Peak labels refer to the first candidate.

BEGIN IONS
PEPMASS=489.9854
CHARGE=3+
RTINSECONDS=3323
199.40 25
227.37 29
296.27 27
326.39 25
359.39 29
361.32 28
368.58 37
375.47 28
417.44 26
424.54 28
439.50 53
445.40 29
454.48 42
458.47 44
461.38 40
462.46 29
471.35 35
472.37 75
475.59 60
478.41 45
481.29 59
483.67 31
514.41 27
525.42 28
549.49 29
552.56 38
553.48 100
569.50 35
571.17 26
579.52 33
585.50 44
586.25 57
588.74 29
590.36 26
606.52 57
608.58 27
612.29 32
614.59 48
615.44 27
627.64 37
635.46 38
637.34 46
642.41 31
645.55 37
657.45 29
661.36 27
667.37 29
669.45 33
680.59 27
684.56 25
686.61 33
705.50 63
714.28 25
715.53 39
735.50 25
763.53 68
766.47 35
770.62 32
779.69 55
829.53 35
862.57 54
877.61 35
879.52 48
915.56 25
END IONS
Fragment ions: y_4+ at 478.41 | y_5+ +K at 606.52 | y_6+ +V at 705.50 | y_8+ +PL at 915.56 | y_8++ at 458.47 | y_11++ +RVV at 635.46 | b_4+ at 454.48 | b_5+ +V at 553.48 | b_7+ +PL at 763.53 | b_8+ +V at 862.57 | b_10++ +KF at 569.50 | b_12++ +LA at 661.36 | a_5+ at 525.42
Putative peptide: TPRVVPLVKFLAK (confidence 99%)
Modifications: none | Elemental formula: C71H122N18O15 | Error: +0.5 ppm | Share of listed intensity explained: 26% | Backbone bonds with an ion: 8 of 12 | Taxon: Pogona vitticeps | Residues the ladder does not order: T1-P2, R3-V4, P6-L7, L11-A12

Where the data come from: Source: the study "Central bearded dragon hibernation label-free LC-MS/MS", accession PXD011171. The sample material stems from Pogona vitticeps. Proteins were cut into peptides with trypsin. Which instrument? Orbitrap Fusion Lumos. The fragment scans are low resolution (about ±0.5 m/z).